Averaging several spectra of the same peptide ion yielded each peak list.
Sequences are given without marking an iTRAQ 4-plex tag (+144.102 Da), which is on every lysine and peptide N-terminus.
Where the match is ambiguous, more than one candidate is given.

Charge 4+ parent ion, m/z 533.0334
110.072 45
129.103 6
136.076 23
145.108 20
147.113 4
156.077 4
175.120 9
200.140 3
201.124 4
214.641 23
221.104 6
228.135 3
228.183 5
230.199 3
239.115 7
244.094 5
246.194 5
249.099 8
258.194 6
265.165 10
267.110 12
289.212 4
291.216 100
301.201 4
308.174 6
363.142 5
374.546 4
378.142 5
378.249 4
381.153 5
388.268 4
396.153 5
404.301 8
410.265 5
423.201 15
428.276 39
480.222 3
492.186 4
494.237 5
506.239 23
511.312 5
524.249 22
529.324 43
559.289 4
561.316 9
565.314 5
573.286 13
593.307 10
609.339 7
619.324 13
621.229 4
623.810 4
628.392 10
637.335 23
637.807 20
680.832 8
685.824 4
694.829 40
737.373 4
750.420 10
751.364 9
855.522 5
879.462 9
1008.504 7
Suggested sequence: YDTLLEEHENLVTHK, probability 99%
Elemental formula: C89[13C]6H149N23[15N]2O30; Theoretical neutral mass: 2128.1044 Da; Intensity explained: 85%; Order taken from the database: none
Fragment assignments: 110.072 H immonium; 136.076 Y immonium; 145.108 intact tag; 200.140 internal NL-CO; 201.124 internal VT; 214.641 y2^2; 221.104 internal TH-H2O; 228.135 internal NL; 239.115 internal TH; 244.094 internal EN; 249.099 internal EH-H2O; 265.165 y3^2; 267.110 internal EH; 291.216 y1; 308.174 b1; 363.142 internal HEN-H2O; 374.546 y8^3; 378.142 internal EEH-H2O; 381.153 internal HEN; 396.153 internal EEH; 410.265 y2-H2O; 423.201 b2; 428.276 y2; 494.237 internal HENL; 506.239 b3-H2O; 511.312 y3-H2O; 524.249 b3; 529.324 y3; 561.316 y8^2; 573.286 b8^2; 609.339 a4; 619.324 b4-H2O; 628.392 y4; 637.335 b4; 637.807 b9^2; 685.824 b10-H2O^2; 694.829 b10^2; 750.420 b5; 751.364 b11^2; 855.522 y6; 879.462 b6; 1008.504 b7

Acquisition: The sample was prepared from Plasmodium falciparum. MS/MS fragmentation: HCD.